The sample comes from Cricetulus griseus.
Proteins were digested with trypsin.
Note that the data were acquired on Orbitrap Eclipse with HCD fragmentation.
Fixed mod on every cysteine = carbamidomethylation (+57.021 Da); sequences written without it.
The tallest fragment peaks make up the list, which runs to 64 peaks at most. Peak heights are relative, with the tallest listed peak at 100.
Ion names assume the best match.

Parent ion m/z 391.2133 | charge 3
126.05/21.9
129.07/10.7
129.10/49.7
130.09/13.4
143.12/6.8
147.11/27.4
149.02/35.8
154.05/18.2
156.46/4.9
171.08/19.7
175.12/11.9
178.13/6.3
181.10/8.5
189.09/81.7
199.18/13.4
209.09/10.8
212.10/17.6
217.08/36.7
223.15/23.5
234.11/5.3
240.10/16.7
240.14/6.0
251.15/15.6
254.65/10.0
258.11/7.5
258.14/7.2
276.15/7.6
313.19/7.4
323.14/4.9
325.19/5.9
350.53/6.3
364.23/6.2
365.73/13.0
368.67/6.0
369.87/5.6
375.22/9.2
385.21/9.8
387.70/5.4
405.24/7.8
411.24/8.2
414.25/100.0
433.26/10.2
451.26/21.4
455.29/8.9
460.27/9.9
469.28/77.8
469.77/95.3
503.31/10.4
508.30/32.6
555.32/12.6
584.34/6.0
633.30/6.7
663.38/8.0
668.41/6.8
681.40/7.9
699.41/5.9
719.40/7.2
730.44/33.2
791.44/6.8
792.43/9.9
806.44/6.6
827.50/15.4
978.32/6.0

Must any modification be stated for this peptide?
No modifications to list.

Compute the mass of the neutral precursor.
Multiplying (m/z − 1.00728) by 3 gives a neutral mass of 1170.618 Da.

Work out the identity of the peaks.
147.11,y1
276.15,y2
375.22,y3
503.31,y4
730.44,y7
365.73,y7++
827.50,y8
414.25,y8++
217.08,b2
129.10,y1-H2O
130.09,y1-NH3
258.14,y2-H2O
405.24,y8-H2O++
469.28,y9-H2O++
469.77,y9-NH3++
189.09,a2
385.21,precursor-H2O+++
212.10,internal PGG
325.19,internal PGGL

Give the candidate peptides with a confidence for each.
SEQPGGLKVEK [0.99]